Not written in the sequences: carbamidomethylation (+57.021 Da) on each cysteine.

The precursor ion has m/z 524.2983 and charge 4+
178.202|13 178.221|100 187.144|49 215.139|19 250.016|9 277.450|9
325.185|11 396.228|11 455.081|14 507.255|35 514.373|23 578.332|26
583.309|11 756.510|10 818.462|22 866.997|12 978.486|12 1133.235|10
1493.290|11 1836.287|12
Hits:
  TLFPGTDHIDQLK(gg)LILR (high)
Elemental formula: C95H156N26O27
Calculated mass: 2093.1633 Da
Precursor mass error: +0.4 ppm
Backbone bonds with an ion: 5 of 16
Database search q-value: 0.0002
Protein's organism: Homo sapiens
Stretches of unproven order: T1-L2, G5-L12, L14-R17
Fragment annotation:
187.144,a2+
215.139,b2+
514.373,y4+
578.332,y14+++
756.510,y5+
818.462,y13++
866.997,y14++

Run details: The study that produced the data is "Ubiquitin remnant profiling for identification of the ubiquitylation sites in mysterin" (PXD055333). This one is from Homo sapiens. Recorded for this sample: strain: HEK293T; material: cells; extract: K-ε-GG ubiquitin remnant peptide enrichment. The protein sample was treated with trypsin for digestion. Which instrument and fragmentation? Orbitrap Fusion Lumos and HCD.